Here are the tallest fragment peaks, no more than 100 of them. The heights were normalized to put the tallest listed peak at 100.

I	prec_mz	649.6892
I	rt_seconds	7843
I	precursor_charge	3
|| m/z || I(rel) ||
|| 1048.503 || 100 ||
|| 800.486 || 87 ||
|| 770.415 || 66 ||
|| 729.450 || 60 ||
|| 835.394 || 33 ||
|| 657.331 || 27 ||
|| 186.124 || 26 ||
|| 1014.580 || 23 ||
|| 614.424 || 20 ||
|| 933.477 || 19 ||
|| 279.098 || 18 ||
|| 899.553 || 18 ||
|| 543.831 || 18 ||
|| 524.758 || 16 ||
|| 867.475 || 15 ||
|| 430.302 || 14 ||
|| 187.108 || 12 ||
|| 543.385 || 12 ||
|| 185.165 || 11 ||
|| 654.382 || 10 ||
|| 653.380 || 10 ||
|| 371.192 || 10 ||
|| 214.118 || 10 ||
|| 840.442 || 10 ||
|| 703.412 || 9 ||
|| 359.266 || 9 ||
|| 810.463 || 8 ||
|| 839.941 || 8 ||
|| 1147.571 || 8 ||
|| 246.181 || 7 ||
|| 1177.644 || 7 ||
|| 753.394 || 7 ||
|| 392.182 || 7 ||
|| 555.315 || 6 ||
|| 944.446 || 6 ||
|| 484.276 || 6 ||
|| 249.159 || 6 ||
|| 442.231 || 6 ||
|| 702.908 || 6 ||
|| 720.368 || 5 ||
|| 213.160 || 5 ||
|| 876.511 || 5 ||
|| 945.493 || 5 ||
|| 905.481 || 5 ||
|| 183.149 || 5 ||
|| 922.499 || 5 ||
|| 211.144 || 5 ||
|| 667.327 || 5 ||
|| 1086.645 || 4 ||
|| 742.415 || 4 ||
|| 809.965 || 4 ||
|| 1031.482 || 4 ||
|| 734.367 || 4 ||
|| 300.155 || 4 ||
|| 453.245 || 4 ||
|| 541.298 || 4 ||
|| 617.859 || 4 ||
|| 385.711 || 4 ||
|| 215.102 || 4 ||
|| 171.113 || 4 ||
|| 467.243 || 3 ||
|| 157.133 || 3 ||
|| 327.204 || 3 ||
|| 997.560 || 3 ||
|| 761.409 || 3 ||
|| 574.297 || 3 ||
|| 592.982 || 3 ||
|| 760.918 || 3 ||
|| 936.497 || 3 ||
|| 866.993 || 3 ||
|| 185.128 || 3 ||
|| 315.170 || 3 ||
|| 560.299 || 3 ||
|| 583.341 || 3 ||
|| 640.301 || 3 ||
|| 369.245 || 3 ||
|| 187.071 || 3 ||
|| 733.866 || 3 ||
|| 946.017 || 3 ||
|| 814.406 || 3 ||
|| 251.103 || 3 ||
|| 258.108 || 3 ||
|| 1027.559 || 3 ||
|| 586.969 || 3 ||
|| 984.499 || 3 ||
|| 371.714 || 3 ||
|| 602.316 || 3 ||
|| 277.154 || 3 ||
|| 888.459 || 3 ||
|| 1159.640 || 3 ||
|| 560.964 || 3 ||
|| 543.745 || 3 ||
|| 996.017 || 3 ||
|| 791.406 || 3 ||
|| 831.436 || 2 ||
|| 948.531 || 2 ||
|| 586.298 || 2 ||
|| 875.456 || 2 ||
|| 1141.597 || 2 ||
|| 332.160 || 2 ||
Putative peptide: NVDRTALYDVADAIALVK
Posterior probability: 99%
Mods: none
Molecular formula: C86H143N23O28
Monoisotopic mass: 1946.0473 Da
Precursor mass error: -0.8 ppm
Share of listed intensity explained: 73%
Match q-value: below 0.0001
Stretches of unproven order: N1-V2, R4-T5, V17-K18
Labelled peaks:
246.181	y2
359.266	y3
430.302	y4
543.385	y5
614.424	y6
729.450	y7
800.486	y8
899.553	y9
1014.580	y10
1177.644	y11
809.965	y15(2+)
867.475	y16(2+)
214.118	b2
586.298	b5
657.331	b6
770.415	b7
385.711	b7(2+)
933.477	b8
467.243	b8(2+)
1048.503	b9
524.758	b9(2+)
1147.571	b10
574.297	b10(2+)
667.327	b12(2+)
997.560	y10-NH3
1159.640	y11-H2O
640.301	b6-NH3
753.394	b7-NH3
1031.482	b9-NH3
186.124	a2
905.481	a8
157.133	int AL-CO
171.113	int VA
185.128	int AL
185.165	int LV-CO
187.071	int AD
187.108	int VD-CO
213.160	int LV
215.102	int VD
249.159	int LY-CO
251.103	int YD-CO
258.108	int ADA
277.154	int LY
279.098	int YD
300.155	int DAI
371.192	int ADAI
392.182	int LYD
810.463	y15(2+)+i

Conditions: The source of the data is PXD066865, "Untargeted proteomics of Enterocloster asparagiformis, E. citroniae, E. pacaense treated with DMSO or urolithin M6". Conditions of this sample: material: cell lysate; treatment: vehicle (DMSO); time: 4 h. The protein sample was treated with trypsin for digestion. Acquisition instrument: Orbitrap Fusion.